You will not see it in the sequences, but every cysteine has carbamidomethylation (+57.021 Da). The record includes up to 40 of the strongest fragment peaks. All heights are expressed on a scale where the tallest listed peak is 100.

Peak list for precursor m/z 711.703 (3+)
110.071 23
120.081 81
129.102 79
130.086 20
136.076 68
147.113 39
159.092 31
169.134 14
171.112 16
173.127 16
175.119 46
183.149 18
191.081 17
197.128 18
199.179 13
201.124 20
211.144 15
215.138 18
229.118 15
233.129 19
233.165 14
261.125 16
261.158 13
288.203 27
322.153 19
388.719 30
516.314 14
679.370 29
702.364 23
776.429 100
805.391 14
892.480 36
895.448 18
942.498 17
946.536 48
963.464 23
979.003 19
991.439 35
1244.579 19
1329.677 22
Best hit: YWPRDSWPVGLPYVEIR
Posterior probability: 99%
Lower-ranked matches: none close
PTMs: none
Cleavages seen: 9 of 16
Neutral mass: 2132.087 Da
Stretches of unproven order: Y1-W2, P3-W7, P8-V9, V14-E15
Ion assignments:
175.119	y1
288.203	y2
516.314	y4
679.370	y5
776.429	y6
388.719	y6++
946.536	y8
892.480	y15++
991.439	b7
1244.579	b10
322.153	a2
169.134	internal-PV-CO
171.112	internal-GL
183.149	internal-LP-CO
197.128	internal-PV
201.124	internal-VE-CO
211.144	internal-LP
229.118	internal-VE
233.129	internal-PY-CO
261.125	internal-PY
136.076	imm(Y)
159.092	imm(W)

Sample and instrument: Recorded for this sample: run type: standard. The spectra were recorded with HCD fragmentation. The sample consists of synthetic peptides.